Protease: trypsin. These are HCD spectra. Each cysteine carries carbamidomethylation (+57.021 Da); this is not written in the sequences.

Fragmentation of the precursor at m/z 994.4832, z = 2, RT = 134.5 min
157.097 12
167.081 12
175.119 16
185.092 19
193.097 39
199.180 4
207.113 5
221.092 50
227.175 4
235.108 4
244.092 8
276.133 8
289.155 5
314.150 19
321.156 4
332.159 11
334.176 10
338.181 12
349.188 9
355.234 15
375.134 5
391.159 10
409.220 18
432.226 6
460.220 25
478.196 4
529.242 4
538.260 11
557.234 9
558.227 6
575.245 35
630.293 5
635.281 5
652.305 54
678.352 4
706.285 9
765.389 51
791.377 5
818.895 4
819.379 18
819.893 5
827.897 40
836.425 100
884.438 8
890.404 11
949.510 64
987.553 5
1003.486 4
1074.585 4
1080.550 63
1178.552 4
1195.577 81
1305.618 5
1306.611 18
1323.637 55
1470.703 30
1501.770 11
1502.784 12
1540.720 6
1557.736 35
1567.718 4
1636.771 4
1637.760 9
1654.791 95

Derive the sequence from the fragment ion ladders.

With a charge of 2+, the precursor at m/z 994.4832 amounts to 1986.952 Da as a neutral molecule.

y-ion series, C-terminus onward, starting at 19.018 (water plus a proton):
y1 175.119: +156.101 = R
y2 338.181: +163.062 = Y
y3 409.220: +71.039 = A
y4 538.260: +129.040 = E
y5 652.305: +114.045 = N
y6 765.389: +113.084 = L/I
y7 836.425: +71.036 = A
y8 949.510: +113.085 = L/I
y9 1080.550: +131.040 = M
y10 1195.577: +115.027 = D
y11 1323.637: +128.060 = Q
y12 1470.703: +147.066 = F
y13 1557.736: +87.033 = S
y14 1654.791: +97.055 = P
MH+ - last y ion: 333.17 = an open gap

We read the b series from the N-terminus, starting from a proton (1.007):
b2 221.092: +220.085 = tentatively G + Y, order unknown
b3 334.176: +113.084 = L/I

What the steps support is <220.085>LPSFQDMLALNEAYR; they leave the rest open. I and L are not distinguished.

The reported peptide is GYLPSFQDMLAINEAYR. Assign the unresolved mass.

The gap of 220.085 is GY, calculated 220.085.
Total: 1986.951 Da calculated, 1986.952 Da from the precursor.

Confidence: 0.99
Peak assignments:
  157.097 internal-PS-28
  167.081 internal-PS-18
  175.119 y1
  185.092 internal-PS
  193.097 a2
  207.113 internal-SF-28
  221.092 b2
  235.108 internal-SF
  244.092 internal-QD
  276.133 internal-FQ
  314.150 internal-PSF-18
  321.156 y2-17
  332.159 internal-PSF
  334.176 b3
  338.181 y2
  375.134 internal-QDM
  391.159 internal-FQD
  409.220 y3
  460.220 internal-PSFQ
  478.196 internal-SFQD
  538.260 y4
  575.245 internal-PSFQD
  635.281 y5-17
  652.305 y5
  706.285 internal-PSFQDM
  765.389 y6
  818.895 y14-18^2
  819.379 y14-17^2
  827.897 y14^2
  836.425 y7
  884.438 y15^2
  890.404 b8-18
  949.510 y8
  1080.550 y9
  1178.552 y10-17
  1195.577 y10
  1305.618 y11-18
  1306.611 y11-17
  1323.637 y11
  1470.703 y12
  1540.720 y13-17
  1557.736 y13
  1636.771 y14-18
  1637.760 y14-17
  1654.791 y14
Probably co-isolated: LLQMPGSWSPLVSMAIEK [z=2] - b2 227.175, b3 355.234, y6 678.352, y9 987.553, y10 1074.585, y14 1501.770